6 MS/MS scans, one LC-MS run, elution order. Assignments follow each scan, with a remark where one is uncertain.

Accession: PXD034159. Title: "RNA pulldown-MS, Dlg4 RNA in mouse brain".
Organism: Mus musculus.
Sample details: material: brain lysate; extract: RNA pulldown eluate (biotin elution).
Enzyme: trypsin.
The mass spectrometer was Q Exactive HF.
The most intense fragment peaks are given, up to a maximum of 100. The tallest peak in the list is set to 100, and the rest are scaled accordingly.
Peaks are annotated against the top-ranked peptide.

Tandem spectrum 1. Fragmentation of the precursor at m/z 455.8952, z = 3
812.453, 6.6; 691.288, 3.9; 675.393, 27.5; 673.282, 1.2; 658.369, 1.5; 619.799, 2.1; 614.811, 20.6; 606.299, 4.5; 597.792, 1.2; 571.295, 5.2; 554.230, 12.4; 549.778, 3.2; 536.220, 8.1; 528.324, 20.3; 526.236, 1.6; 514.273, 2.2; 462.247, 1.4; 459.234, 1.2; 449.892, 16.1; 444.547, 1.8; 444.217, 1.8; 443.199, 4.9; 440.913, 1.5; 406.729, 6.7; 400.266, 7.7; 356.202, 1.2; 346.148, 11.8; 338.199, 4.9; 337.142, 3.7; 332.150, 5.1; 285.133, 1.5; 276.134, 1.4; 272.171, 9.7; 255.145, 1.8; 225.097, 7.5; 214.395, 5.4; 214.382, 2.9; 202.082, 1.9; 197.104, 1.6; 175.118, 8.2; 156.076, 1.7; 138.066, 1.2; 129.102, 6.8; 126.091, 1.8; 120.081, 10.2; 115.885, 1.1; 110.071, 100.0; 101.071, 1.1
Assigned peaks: 175.118 -> y1 +R; 272.171 -> y2 +P; 400.266 -> y3 +K; 528.324 -> y4 +Q; 675.393 -> y5 +F; 338.199 -> y5^2; 812.453 -> y6 +H; 406.729 -> y6^2; 514.273 -> y8^2 +SQ; 571.295 -> y9^2 +N; 614.811 -> y10^2 +S; 225.097 -> b2 +HS; 554.230 -> b5 +NSQ; 691.288 -> b6 +H; 346.148 -> b6^2; 255.145 -> y2-17; 658.369 -> y5-17; 462.247 -> y7-17^2; 606.299 -> y10-17^2; 536.220 -> b5-18; 673.282 -> b6-18; 337.142 -> b6-18^2; 197.104 -> a2; 526.236 -> a5; 449.892 -> prec-18^3; 202.082 -> SN internal; 276.134 -> FQ internal; 285.133 -> HF internal; 101.071 -> Q immonium; 110.071 -> H immonium; 120.081 -> F immonium
Assignment: HSNSQHFQKPR
Conf.: 0.99
PTMs: none | Calculated mass: 1364.6698 Da | Precursor mass error: -4.4 ppm | Order taken from the database: S4-Q5

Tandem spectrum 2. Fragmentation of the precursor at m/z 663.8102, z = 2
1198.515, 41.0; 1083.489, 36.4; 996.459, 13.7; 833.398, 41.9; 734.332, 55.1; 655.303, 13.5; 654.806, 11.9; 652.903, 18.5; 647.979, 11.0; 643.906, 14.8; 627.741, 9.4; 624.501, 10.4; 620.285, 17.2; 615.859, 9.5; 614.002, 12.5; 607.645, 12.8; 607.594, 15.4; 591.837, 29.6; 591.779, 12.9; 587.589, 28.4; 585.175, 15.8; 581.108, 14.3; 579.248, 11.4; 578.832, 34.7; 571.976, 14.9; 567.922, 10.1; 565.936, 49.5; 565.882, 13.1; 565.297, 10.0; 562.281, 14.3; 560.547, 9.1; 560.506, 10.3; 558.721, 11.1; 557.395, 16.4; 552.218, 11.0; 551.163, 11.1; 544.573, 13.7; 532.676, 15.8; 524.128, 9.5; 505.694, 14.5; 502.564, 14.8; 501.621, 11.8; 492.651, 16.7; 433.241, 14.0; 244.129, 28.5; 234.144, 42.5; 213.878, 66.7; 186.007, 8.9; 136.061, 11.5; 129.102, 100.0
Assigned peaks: 234.144 -> y2 +SK; 996.459 -> y10; 1083.489 -> y11 +S; 1198.515 -> y12 +D; 244.129 -> b2 +KD; 129.102 -> y1-18; 654.806 -> prec-18^2; 655.303 -> prec-17^2
Assignment: KDSEPGSSASFSK
Conf.: 0.90
PTMs: none | Calculated mass: 1325.6099 Da | Precursor mass error: -3.1 ppm | Order taken from the database: E4-F11, S12-K13

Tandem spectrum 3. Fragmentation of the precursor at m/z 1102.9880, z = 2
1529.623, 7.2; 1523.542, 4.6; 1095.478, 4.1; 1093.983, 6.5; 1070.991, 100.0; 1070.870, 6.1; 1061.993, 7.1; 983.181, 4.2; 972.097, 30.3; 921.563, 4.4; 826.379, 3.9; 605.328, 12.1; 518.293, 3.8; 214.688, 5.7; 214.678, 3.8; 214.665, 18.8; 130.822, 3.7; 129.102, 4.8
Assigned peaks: 518.293 -> y5; 605.328 -> y6 +S; 826.379 -> y15^2; 1529.623 -> b13; 129.102 -> y1-18; 1070.991 -> prec-64^2; 1093.983 -> prec-18^2
Assignment: [Gln->pyro-Glu]-QAQQDRDEM[Oxidation]AEEVASGNLSK
Conf.: 0.60
Competing matches: something else [0.40]

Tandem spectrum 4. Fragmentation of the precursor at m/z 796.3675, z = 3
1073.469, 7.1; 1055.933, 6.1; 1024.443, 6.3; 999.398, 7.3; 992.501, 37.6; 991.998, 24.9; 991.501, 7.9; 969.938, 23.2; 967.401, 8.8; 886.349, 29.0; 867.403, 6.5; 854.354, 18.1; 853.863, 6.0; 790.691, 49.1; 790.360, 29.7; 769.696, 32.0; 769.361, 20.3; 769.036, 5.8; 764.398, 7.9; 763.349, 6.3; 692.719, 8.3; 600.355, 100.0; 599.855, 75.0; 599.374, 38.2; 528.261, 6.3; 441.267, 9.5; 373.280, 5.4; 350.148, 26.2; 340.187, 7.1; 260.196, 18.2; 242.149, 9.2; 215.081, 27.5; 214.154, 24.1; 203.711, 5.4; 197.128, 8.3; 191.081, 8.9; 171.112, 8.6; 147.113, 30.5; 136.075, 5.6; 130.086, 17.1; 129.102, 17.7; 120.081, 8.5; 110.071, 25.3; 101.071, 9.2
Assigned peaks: 147.113 -> y1 +K; 260.196 -> y2 +I; 373.280 -> y3 +L; 599.374 -> y5 +PE; 528.261 -> y9^2; 1073.469 -> y18^2; 242.149 -> b2 +QL; 129.102 -> y1-18; 130.086 -> y1-17; 886.349 -> b15-17^2; 999.398 -> b17-17^2; 1055.933 -> b18-17^2; 101.071 -> a1; 214.154 -> a2; 790.360 -> prec-18^3; 790.691 -> prec-17^3; 340.187 -> PEL internal; 110.071 -> H immonium; 120.081 -> F immonium
Assignment: QLNSFHSVMC[Carbamidomethyl]QHGM[Oxidation]DPELIK
Conf.: 0.80
Competing matches: QLNSFHSVM[Oxidation]C[Carbamidomethyl]QHGMDPELIK [0.10]
The fragments leave the site open.

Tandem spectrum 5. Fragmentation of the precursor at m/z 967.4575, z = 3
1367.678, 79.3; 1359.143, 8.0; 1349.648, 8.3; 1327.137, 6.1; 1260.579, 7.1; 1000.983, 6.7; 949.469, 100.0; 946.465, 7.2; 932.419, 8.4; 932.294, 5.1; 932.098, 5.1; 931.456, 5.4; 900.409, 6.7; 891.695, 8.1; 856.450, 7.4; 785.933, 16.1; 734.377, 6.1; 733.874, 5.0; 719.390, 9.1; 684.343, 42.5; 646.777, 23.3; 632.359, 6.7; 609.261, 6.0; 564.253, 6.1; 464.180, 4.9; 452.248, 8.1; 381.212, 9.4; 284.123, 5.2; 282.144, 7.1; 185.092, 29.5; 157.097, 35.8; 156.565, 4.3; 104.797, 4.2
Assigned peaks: 632.359 -> y6; 719.390 -> y7 +S; 856.450 -> y8 +H; 1367.678 -> y13; 684.343 -> y13^2; 733.874 -> y14^2 +V; 1000.983 -> y20^2; 1260.579 -> y25^2; 185.092 -> b2 +SP; 282.144 -> b3 +P; 381.212 -> b4 +V; 452.248 -> b5 +A; 900.409 -> b9; 157.097 -> a2; 284.123 -> PDA internal; 734.377 -> y14^2+i
Assignment: SPPVAM[Oxidation]ETASTGM[Oxidation]AAVPDALDHSPSSTLK
Conf.: 0.90
PTMs: oxidation on M6 and oxidation on M13 | Calculated mass: 2899.3579 Da | Precursor mass error: -2.5 ppm | Order taken from the database: S1-P2, M6-A9, S10-A15, P17-D21, P24-K29

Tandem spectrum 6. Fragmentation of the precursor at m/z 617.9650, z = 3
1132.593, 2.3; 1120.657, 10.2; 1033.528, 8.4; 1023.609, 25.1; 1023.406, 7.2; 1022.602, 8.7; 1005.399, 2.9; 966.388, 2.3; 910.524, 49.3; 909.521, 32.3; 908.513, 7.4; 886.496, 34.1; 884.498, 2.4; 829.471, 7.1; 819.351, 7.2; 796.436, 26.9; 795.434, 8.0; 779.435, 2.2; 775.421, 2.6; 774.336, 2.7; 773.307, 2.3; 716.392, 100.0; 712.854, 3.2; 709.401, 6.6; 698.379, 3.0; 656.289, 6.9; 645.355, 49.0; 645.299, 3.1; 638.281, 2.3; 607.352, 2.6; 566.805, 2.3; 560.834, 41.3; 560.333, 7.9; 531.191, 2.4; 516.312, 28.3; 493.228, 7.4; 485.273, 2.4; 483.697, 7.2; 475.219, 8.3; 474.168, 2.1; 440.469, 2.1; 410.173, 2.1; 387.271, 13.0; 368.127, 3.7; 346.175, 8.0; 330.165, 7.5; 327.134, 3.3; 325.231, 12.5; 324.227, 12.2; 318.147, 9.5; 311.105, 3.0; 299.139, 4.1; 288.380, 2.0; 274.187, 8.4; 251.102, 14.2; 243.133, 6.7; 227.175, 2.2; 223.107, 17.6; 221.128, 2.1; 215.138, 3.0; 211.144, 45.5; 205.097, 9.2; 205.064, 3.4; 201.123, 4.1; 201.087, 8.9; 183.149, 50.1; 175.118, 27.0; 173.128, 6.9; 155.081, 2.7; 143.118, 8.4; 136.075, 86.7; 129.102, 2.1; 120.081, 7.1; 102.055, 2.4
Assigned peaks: 175.118 -> y1 +R; 274.187 -> y2 +V; 387.271 -> y3 +L; 516.312 -> y4 +E; 645.355 -> y5 +E; 716.392 -> y6 +A; 829.471 -> y7 +L; 886.496 -> y8 +G; 1033.528 -> y9 +M[Oxidation]; 251.102 -> b2 +YS; 493.228 -> b4 +LE; 656.289 -> b5 +Y; 819.351 -> b6 +Y; 966.388 -> b7 +M[Oxidation]; 1023.406 -> b8 +G; 698.379 -> y6-18; 1132.593 -> y10-64; 346.175 -> b3-18; 475.219 -> b4-18; 638.281 -> b5-18; 1005.399 -> b8-18; 223.107 -> a2; 173.128 -> SL-28 internal; 201.087 -> AE internal; 201.123 -> SL internal; 205.064 -> M[Oxidation]G internal; 215.138 -> LE-28 internal; 243.133 -> LE internal; 299.139 -> YY-28 internal; 311.105 -> YM[Oxidation] internal; 318.147 -> M[Oxidation]GL internal; 327.134 -> YY internal; 330.165 -> SLE internal; 368.127 -> YM[Oxidation]G internal; 474.168 -> YYM[Oxidation] internal; 531.191 -> YYM[Oxidation]G internal; 102.055 -> E immonium; 136.075 -> Y immonium
Assignment: YSLEYYM[Oxidation]GLAEELVR
Conf.: 0.99
PTMs: oxidation on M7 | Calculated mass: 1850.8761 Da | Precursor mass error: -1.6 ppm | Order taken from the database: Y1-S2, L3-E4
Apparently also in the isolation window: IPILSTFLTAR [z=2] - 211.144 -> b2; 324.227 -> b3; 607.352 -> y5; 795.434 -> y7; 908.513 -> y8